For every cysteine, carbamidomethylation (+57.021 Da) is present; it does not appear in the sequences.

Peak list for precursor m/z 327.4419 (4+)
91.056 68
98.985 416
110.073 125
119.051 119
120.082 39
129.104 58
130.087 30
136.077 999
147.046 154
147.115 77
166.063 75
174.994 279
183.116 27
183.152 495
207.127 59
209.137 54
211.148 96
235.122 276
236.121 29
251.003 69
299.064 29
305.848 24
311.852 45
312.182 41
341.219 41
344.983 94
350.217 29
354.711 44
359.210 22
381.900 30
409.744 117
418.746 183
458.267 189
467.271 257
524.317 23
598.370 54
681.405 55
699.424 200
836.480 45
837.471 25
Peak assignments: 147.115 y1, 341.219 y3, 598.370 y5, 699.424 y6, 350.217 y6(2+), 836.480 y7, 418.746 y7(2+), 467.271 y8(2+), 311.852 y8(3+), 381.900 y10(3+), 129.104 y1-H2O, 130.087 y1-NH3, 681.405 y6-H2O, 409.744 y7-H2O(2+), 458.267 y8-H2O(2+), 183.152 int(PI-CO), 207.127 int(PH-CO), 211.148 int(PI), 235.122 int(PH), 359.210 int(TTR), 110.073 immonium H, 136.077 immonium Y
Top hit: YPIPHTTRPPK (prob. 0.99)
Modified residues: none; Calculated mass: 1305.7194 Da; Precursor error: +14.6 ppm; Matched intensity: 68%; Cleavages seen: 7 of 10; From protein: Peripheral plasma membrane protein CASK (CASK, O14936); Protein positions: 769-779; Species: Homo sapiens; Neutral mass: 1305.738 Da; Cleavage: one end was not made by the enzyme; Order taken from the database: P2-I3, T7-R8

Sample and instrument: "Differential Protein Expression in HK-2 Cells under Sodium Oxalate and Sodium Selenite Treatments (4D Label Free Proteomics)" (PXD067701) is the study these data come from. The biological source of the sample is Homo sapiens. The sample: strain: HK-2; material: cells; treatment: sodium oxalate. Digest: trypsin. The fragmentation method was HCD, and the measurements were made on Q Exactive.